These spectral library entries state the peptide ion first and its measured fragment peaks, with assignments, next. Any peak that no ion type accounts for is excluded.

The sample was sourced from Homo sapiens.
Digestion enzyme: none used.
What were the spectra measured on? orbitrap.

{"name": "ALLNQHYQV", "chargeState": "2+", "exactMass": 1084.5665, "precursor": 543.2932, "peak_list": [[84.045, 45, "Q-NH3 immonium"], [86.097, 951, "L/I immonium"], [101.072, 45, "Q immonium"], [110.072, 91, "H immonium"], [118.087, 40, "y1"], [136.076, 68, "Y immonium"], [157.134, 999, "a2"], [185.129, 436, "b2"], [228.135, 80, "y2-H2O"], [229.119, 38, "y2-NH3"], [266.125, 32, "int. QH"], [273.135, 30, "int. HY-CO"], [292.129, 58, "int. YQ"], [301.131, 135, "int. HY"], [356.195, 34, "int. LNQ"], [380.168, 154, "int. NQH"], [429.190, 55, "int. QHY"], [493.254, 122, "int. LNQH"], [529.243, 35, "y4-NH3"], [546.267, 188, "y4"], [557.245, 34, "int. QHYQ"], [674.326, 42, "y5"], [677.374, 43, "b6"], [771.342, 71, "y6-NH3"], [788.374, 129, "y6"], [884.426, 44, "y7-NH3"], [901.455, 136, "y7"]]}
Probability correct: 99%

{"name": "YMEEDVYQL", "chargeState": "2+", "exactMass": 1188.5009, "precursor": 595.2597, "peak_list": [[84.044, 187, "E-H2O immonium"], [86.097, 496, "L/I immonium"], [132.103, 208, "y1"], [136.076, 999, "Y immonium"], [242.151, 189, "y2-H2O"], [243.134, 166, "y2-NH3"], [260.161, 42, "y2"], [267.117, 103, "a2"], [295.114, 63, "b2"], [356.111, 52, "int. EED-H2O"], [374.121, 65, "int. EED"], [378.167, 54, "int. DVY"], [390.135, 36, "int. MEE"], [406.198, 37, "y3-NH3"], [424.157, 37, "b3"], [473.190, 33, "int. EEDV"], [505.162, 59, "int. MEED"], [668.225, 92, "b5"], [767.287, 61, "b6"]]}
Probability correct: 99%

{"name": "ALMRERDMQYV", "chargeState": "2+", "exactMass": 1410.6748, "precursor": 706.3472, "peak_list": [[101.072, 62, "Q immonium"], [118.086, 50, "y1"], [136.076, 438, "Y immonium"], [157.134, 195, "a2"], [185.128, 102, "b2"], [260.107, 52, "int. MQ"], [281.151, 177, "y2"], [379.212, 53, "b6++"], [428.215, 999, "b7-NH3++"], [436.726, 785, "b7++"], [493.725, 48, "b8-NH3++"], [502.243, 89, "b8++"], [548.756, 48, "y8++"], [557.757, 97, "b9-NH3++"], [566.275, 164, "b9++"], [601.309, 59, "b5"], [647.808, 64, "b10++"], [697.341, 89, "p-H2O++"], [697.832, 126, "p-NH3++"], [811.377, 77, "y6"], [855.408, 128, "b7-NH3"], [872.432, 75, "b7"], [940.418, 81, "y7"], [986.463, 206, "b8-NH3"], [1114.516, 352, "b9-NH3"], [1210.530, 95, "y9-NH3"]]}
Probability correct: 99%

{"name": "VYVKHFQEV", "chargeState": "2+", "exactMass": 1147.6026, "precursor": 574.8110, "peak_list": [[84.044, 176, "E-H2O immonium"], [84.082, 532, "K-NH3 immonium"], [101.072, 139, "Q immonium"], [102.056, 86, "E immonium"], [110.072, 212, "H immonium"], [118.087, 157, "y1"], [120.081, 288, "F immonium"], [136.076, 842, "Y immonium"], [228.170, 70, "int. VK"], [229.119, 389, "y2-H2O"], [235.145, 999, "a2"], [263.140, 457, "b2"], [276.135, 93, "int. FQ"], [285.134, 96, "int. HF"], [357.177, 100, "y3-H2O"], [451.750, 98, "b7++"], [512.296, 86, "int. VKHF"], [525.277, 250, "y8++"], [566.296, 61, "p-NH3++"], [609.356, 232, "b5-H2O"], [659.314, 208, "y5"], [769.400, 188, "y6-H2O"], [774.429, 117, "b6"], [787.412, 276, "y6"], [885.463, 155, "b7-NH3"], [886.478, 291, "y7"], [902.488, 106, "b7"], [1031.516, 276, "b8"], [1049.536, 105, "y8"]]}
Probability correct: 99%

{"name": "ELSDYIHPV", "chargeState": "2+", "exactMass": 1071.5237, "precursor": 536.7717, "peak_list": [[84.044, 95, "E-H2O immonium"], [86.097, 827, "L/I immonium"], [102.056, 72, "a1"], [110.072, 405, "H immonium"], [136.076, 466, "Y immonium"], [197.129, 402, "y2-H2O"], [215.140, 999, "y2"], [225.124, 152, "b2-H2O"], [243.136, 72, "b2"], [312.156, 58, "b3-H2O"], [334.189, 155, "y3-H2O"], [352.199, 256, "y3"], [366.130, 122, "int. SDY"], [414.218, 205, "int. YIH"], [427.185, 49, "b4-H2O"], [465.284, 60, "y4"], [529.245, 57, "int. DYIH"], [628.347, 134, "y5"], [743.372, 94, "y6"], [830.409, 115, "y7"]]}
Probability correct: 99%